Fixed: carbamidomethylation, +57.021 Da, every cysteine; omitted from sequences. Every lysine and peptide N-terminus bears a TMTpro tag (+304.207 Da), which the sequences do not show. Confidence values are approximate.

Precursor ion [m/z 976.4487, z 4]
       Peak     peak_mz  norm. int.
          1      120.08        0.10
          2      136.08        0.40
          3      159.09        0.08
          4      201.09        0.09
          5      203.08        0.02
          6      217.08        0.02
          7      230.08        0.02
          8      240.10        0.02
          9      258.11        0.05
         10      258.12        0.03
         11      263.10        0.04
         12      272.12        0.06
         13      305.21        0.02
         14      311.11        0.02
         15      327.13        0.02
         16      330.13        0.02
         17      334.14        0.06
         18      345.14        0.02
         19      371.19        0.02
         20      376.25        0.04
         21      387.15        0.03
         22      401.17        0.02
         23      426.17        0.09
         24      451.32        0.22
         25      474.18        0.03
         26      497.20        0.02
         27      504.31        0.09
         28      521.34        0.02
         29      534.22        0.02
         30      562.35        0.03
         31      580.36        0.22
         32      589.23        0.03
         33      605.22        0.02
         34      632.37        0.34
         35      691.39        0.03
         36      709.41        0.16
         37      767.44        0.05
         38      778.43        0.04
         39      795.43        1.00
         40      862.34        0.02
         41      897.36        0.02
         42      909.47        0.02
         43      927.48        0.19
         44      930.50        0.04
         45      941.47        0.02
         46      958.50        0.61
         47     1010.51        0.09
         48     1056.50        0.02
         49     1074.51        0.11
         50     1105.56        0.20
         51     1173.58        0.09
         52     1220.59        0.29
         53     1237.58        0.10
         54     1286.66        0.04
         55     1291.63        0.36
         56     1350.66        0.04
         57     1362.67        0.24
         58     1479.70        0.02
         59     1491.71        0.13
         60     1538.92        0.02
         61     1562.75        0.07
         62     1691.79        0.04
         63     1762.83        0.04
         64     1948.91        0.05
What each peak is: 451.32 y1 +K, 580.36 y2 +E, 709.41 y3 +E, 927.48 y5 +MS, 1074.51 y6 +M[Oxidation], 1237.58 y7 +Y, 1350.66 y8 +L, 1479.70 y9 +E, 376.25 b1 +A, 504.31 b2 +Q, 632.37 b3 +Q, 795.43 b4 +Y, 958.50 b5 +Y, 1105.56 b6 +F, 1220.59 b7 +D, 1291.63 b8 +A, 1362.67 b9 +A, 1491.71 b10 +E, 1562.75 b11 +A, 1691.79 b12 +E, 1762.83 b13 +A, 1948.91 b14 +W, 562.35 y2-H2O, 691.39 y3-H2O, 778.43 y4-H2O, 909.47 y5-H2O, 1010.51 y6-CH4SO, 1056.50 y6-H2O, 1173.58 y7-CH4SO, 1286.66 y8-CH4SO, 941.47 b5-NH3, 767.44 a4, 930.50 a5, 201.09 internal AE, 217.08 internal SE, 240.10 internal EQ-H2O, 258.11 internal EQ, 258.12 internal AW, 263.10 internal FD, 272.12 internal AAE, 311.11 internal YM[Oxidation], 327.13 internal YY, 330.13 internal EAE, 334.14 internal FDA, 345.14 internal SEQ, 371.19 internal QEL, 387.15 internal EQE, 401.17 internal AEAE, 426.17 internal YFD, 474.18 internal SEQE, 497.20 internal YFDA, 589.23 internal YYFD, 120.08 immonium F, 136.08 immonium Y, 159.09 immonium W, 305.21 whole tag
Rank 1: AQQYYFDAAEAEAWMSEQELYM[Oxidation]MSEEK (0.99)
Mods: oxidation on M22
Molecular formula: C160[13C]14H254N34[15N]4O57S3
Calculated mass: 3901.7658 Da
Bond coverage: 22 of 26
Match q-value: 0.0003
Protein: Spectrin beta chain (Sptbn1, A6JQC5)
Residues: 1594-1620
Organism: Rattus norvegicus
Residues whose order the peaks leave open: M15-Q18, M23-S24

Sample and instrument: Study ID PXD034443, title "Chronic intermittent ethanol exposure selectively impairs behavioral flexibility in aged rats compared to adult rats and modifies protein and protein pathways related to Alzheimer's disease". The sample material stems from Rattus norvegicus. The sample: material: hippocampus; time: aged (70 weeks old at start); tmt mix: ethanol gavage and water gavage rats; fraction: 15. Proteins were proteolysed with trypsin. Spectra were acquired on Q Exactive HF.